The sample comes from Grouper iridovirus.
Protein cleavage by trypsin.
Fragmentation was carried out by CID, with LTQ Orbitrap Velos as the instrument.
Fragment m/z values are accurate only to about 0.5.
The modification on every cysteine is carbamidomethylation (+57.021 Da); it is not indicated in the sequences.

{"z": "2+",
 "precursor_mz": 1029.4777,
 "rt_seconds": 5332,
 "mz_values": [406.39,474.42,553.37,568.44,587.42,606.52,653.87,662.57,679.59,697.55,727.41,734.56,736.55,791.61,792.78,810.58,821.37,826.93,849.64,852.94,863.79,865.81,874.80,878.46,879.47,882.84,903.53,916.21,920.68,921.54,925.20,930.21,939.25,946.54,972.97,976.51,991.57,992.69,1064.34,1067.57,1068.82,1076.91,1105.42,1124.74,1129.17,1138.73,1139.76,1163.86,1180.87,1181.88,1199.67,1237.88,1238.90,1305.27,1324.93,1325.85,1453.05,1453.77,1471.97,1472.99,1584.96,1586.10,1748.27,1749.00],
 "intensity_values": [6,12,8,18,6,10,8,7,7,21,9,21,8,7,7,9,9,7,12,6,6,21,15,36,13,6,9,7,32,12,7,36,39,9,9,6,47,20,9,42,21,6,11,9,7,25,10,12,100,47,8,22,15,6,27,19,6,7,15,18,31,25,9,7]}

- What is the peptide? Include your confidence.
  NYQEAKDAFLGSFLYEY (99%)

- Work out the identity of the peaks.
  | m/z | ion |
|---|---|
| 406.39 | b3 |
| 474.42 | y3 |
| 587.42 | y4 |
| 606.52 | b5 |
| 734.56 | y5 or b6 |
| 736.55 | b13 2+ |
| 821.37 | y6 or a7 |
| 849.64 | b7 |
| 874.80 | b15 2+ |
| 878.46 | y7 |
| 879.47 | y7 iso1 |
| 903.53 | b8-NH3 |
| 920.68 | b8 |
| 921.54 | b8 iso1 |
| 939.25 | b16 2+ |
| 991.57 | y8 |
| 992.69 | y8 iso1 |
| 1067.57 | b9 |
| 1138.73 | y9 |
| 1139.76 | y9 iso1 |
| 1163.86 | b10-NH3 |
| 1180.87 | b10 |
| 1181.88 | b10 iso1 |
| 1237.88 | b11 |
| 1238.90 | b11 iso1 |
| 1324.93 | y11 or b12 |
| 1453.05 | y12 |
| 1453.77 | b13-H2O |
| 1471.97 | b13 |
| 1584.96 | b14 |
| 1586.10 | b14 iso1 |
| 1748.27 | b15 |

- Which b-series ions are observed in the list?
  b3, b5, b7, b8, b9, b10, b11, b13, b14, b15 and b16.

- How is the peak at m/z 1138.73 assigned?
  Ion y9 is the peak at m/z 1138.73: the last 9 residues (FLGSFLYEY), charge 1+.